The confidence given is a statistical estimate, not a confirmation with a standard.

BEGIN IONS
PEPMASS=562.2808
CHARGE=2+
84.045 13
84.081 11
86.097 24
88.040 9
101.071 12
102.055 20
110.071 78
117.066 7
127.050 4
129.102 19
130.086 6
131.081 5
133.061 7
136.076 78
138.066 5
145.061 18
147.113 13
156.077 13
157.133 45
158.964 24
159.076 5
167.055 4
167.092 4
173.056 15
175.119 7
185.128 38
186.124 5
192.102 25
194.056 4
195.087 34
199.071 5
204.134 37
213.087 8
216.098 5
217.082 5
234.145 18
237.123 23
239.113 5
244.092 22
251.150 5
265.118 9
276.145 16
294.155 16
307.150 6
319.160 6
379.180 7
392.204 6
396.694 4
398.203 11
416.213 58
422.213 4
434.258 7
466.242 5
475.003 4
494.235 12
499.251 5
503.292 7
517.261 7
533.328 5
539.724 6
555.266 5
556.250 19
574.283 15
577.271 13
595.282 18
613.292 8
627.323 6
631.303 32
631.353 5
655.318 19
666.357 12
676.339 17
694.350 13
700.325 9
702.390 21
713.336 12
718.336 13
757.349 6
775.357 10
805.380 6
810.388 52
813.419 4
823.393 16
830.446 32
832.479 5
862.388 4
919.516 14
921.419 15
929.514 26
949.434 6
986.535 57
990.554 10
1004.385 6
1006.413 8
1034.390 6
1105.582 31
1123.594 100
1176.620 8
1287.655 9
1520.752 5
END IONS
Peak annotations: {"E-H2O immonium": 84.045, "L/I immonium": 86.097, "E immonium": 102.055, "H immonium": 110.071, "Y immonium": 136.076, "y1-H2O": 138.066, "y1": 156.077, "a2": 157.133, "b2": 185.128, "y3": 392.204, "y7-H2O^2": 396.694, "y4": 555.266, "int PGTYH": 556.250, "int PGTYHV": 655.318, "y6": 713.336, "y7": 810.388, "y8-H2O": 921.419}
Call: ALEPGTYHVH
Posterior probability: 80%
Observed mass: 1122.547 Da

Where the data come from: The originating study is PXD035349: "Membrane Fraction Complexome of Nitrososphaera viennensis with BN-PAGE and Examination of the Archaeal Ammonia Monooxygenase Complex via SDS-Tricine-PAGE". The sample was obtained from Nitrososphaera viennensis EN76. Conditions of this sample: strain: EN76; material: membrane fraction; medium: freshwater medium with ammonium chloride and pyruvate; setting: continuous bioreactor culture; extract: n-dodecyl-beta-D-maltoside solubilised membrane proteins, gel bands. Digestion protease: trypsin. MS/MS acquired on Q Exactive HF. Processing: isotope clusters collapsed and converted to charge 1; other peaks left as measured.